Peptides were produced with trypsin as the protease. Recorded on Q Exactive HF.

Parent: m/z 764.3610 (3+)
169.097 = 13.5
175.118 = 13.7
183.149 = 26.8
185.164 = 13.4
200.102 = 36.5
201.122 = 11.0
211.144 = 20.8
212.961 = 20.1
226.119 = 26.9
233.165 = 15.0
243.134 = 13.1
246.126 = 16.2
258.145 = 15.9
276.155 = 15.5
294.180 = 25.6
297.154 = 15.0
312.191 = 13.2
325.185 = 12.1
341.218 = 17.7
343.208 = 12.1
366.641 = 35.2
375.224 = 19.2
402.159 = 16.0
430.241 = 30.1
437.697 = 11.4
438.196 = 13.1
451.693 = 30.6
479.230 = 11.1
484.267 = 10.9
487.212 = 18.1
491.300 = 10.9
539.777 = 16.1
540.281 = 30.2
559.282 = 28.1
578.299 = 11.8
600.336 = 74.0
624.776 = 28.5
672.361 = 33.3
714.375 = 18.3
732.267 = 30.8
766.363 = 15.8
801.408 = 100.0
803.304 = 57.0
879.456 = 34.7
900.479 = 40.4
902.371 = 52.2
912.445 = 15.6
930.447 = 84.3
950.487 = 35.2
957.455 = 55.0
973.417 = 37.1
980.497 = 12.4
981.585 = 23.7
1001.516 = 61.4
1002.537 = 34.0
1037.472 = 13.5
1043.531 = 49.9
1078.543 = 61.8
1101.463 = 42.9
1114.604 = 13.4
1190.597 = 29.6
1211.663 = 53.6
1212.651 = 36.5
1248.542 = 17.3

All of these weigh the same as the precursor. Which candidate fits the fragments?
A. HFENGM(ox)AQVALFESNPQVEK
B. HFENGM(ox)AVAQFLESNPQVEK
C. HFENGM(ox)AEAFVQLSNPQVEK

Best fit: B

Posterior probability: 0.99
What each peak is:
801.408 → y7
930.447 → y8
600.336 → y5
803.304 → b7
902.371 → b8
1043.531 → y9
1101.463 → b10
973.417 → b9
200.102 → int AQ
366.641 → b6++
732.267 → b6
451.693 → b8++
1190.597 → y10
624.776 → b11++
226.119 → int PQ
375.224 → y3
714.375 → y6
487.212 → b9++
1248.542 → b11
402.159 → b7++
258.145 → y2-H2O
912.445 → y8-H2O
276.155 → y2
1037.472 → b10-CH4SO
243.134 → int LE
325.185 → int PQV